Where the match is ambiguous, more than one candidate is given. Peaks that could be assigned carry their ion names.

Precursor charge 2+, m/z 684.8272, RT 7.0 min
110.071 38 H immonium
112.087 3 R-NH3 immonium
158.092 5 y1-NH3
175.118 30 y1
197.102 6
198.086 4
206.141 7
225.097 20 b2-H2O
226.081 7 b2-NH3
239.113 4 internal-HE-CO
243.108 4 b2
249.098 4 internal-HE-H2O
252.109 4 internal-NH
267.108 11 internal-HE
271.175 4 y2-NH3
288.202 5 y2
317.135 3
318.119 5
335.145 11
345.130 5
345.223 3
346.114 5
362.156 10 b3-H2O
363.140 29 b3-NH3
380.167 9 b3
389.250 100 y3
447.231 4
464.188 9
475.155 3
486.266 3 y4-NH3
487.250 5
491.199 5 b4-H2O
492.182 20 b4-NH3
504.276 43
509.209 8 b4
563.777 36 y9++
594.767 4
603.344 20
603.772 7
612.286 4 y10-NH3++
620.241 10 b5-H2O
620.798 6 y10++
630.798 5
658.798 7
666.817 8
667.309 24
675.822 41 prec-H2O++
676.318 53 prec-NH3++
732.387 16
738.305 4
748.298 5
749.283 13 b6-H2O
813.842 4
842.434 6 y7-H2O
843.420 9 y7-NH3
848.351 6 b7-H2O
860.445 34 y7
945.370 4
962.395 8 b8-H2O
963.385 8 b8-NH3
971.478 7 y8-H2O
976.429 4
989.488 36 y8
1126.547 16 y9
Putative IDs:
#1 QNHEEEVNTLR, 0.99
Mods: none
Formula: C55H89N19O22
Monoisotopic mass: 1367.6430 Da
Mass error: -2.3 ppm
Share of listed intensity explained: 73%
Bond coverage: 7 of 10
Source protein: Keratin, type I cuticular Ha3-II (Krt33b, Q61897)
Protein positions: 192-202
Order not fixed by the main ion series: E5-N8

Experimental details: Biological source: Mus musculus. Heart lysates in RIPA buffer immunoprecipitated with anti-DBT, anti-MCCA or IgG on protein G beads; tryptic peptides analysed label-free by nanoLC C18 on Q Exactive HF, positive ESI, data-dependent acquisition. Sample details: treatment: anti-MCCA antibody pull-down. The digesting enzyme was trypsin. Fragmentation used: HCD.